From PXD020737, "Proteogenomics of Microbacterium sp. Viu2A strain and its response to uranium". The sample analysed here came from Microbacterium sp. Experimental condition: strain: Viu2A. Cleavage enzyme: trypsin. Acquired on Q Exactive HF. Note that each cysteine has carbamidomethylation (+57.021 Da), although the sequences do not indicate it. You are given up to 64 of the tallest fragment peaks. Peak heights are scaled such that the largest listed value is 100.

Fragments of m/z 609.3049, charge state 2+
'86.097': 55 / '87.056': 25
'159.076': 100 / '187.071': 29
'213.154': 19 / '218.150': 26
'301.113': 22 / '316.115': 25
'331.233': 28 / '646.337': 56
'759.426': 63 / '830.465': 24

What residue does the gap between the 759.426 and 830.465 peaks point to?
Measured gap 71.039 versus residue mass 71.037: a match to alanine (A).

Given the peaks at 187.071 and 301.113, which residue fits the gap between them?
The step is 114.042; asparagine (N) has residue mass 114.043 and matches it.

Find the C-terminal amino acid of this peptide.
Lysine [K].

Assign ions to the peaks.
218.150 -> y2 +AK, 331.233 -> y3 +I, 646.337 -> y6 +DEA, 759.426 -> y7 +L, 830.465 -> y8 +A, 187.071 -> b2 +DA, 301.113 -> b3 +N, 159.076 -> a2, 316.115 -> int(DEA), 86.097 -> immonium L/I, 87.056 -> immonium N

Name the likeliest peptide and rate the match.
DANSALDEAIAK, 99%

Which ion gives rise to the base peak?
Ion a2 is the peak at m/z 159.076: the first 2 residues (DA), charge 1+, minus CO.

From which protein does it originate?
Uncharacterized protein (NMQ05_11275, A0ACD4B225, Microbacterium maritypicum), residues 289 to 300.

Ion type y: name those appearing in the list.
y2, y3, y6, y7 and y8.

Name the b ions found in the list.
b2 and b3.